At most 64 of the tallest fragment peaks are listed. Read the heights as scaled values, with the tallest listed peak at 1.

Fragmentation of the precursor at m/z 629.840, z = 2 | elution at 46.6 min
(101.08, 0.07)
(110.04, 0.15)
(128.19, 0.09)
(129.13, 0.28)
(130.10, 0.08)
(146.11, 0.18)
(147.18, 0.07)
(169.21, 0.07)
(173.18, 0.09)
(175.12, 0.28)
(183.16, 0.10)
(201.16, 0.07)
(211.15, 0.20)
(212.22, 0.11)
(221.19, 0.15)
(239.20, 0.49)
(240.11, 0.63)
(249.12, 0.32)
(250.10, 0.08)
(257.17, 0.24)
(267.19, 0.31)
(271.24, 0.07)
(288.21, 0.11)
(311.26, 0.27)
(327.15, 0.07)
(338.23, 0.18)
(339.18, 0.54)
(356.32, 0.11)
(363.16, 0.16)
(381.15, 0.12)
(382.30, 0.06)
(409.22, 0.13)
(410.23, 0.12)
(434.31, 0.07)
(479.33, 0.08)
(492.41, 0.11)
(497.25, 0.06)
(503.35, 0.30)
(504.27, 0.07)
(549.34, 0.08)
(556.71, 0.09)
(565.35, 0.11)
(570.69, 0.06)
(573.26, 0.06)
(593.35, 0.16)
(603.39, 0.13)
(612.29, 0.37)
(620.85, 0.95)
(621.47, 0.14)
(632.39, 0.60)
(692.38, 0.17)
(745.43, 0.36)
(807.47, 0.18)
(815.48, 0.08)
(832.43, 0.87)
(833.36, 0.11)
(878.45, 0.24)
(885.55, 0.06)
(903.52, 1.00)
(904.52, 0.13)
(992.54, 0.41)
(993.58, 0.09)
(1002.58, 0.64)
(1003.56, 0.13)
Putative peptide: QQVASIESQLR, 99%
PTMs: none | Elemental formula: C52H91N17O19 | Explained intensity: 58% | Bonds covered: 8 of 10 | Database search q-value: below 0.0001 | Residues the ladder does not order: S8-Q9
Fragment assignments: 175.12 [y(1)], 288.21 [y(2)], 503.35 [y(4)], 632.39 [y(5)], 745.43 [y(6)], 832.43 [y(7)], 903.52 [y(8)], 1002.58 [y(9)], 257.17 [b(2)], 356.32 [b(3)], 271.24 [y(2)-NH3], 885.55 [y(8)-H2O], 239.20 [b(2)-H2O], 240.11 [b(2)-NH3], 338.23 [b(3)-H2O], 339.18 [b(3)-NH3], 409.22 [b(4)-H2O], 497.25 [b(5)-NH3], 101.08 [a(1)], 620.85 [precursor-H2O++], 504.27 [y(4) 13C], 833.36 [y(7) 13C], 904.52 [y(8) 13C], 1003.56 [y(9) 13C]

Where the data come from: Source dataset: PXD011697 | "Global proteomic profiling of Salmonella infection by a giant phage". Sample from Salmonella phage SPN3US. The sample: material: cells; medium: M9CA medium with glucose. Peptides were generated by digestion with trypsin. Tandem mass spectra were obtained on Orbitrap Fusion Lumos. Fragment masses are of low resolution, good to about 0.5 m/z.